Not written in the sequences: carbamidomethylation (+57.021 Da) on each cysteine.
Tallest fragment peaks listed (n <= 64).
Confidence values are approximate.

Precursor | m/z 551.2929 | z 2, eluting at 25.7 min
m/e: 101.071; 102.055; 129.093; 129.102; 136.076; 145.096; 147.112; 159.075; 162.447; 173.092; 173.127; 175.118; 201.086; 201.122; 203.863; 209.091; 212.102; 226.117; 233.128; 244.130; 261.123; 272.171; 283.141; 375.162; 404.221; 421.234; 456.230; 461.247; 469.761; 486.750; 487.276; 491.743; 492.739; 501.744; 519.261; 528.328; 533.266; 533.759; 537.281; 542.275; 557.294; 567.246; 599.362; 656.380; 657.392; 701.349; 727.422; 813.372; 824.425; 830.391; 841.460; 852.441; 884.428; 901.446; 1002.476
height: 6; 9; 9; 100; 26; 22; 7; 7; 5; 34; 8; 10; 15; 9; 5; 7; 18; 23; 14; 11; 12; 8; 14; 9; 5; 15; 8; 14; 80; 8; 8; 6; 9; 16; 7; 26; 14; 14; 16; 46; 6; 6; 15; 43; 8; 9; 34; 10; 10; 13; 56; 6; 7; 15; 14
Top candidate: YPNAGAGAKPR, confident
Modifications: none
Precursor error: -1.3 ppm
Explained intensity: 44%
Backbone bonds with an ion: 8 of 10
Protein: Glutamyl aminopeptidase (Enpep, P16406)
Precursor neutral mass: 1100.571 Da
Residues whose order the peaks leave open: G7-K9
Identified fragments:
469.761 → y10(2+)
841.460 → y9
656.380 → y7
727.422 → y8
528.328 → y5
136.076 → imm(Y)
212.102 → int PN
421.234 → y9(2+)
599.362 → y6
461.247 → y10-17(2+)
283.141 → int PNA
233.128 → a2
261.123 → b2
824.425 → y9-17
175.118 → y1
375.162 → b3
272.171 → y2

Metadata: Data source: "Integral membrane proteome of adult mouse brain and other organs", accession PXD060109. The sample is from Mus musculus. The sample: genotype: wild type; material: intestine; extract: integral membrane fraction (carbonate-extracted); time: adult. The proteins were cleaved with trypsin.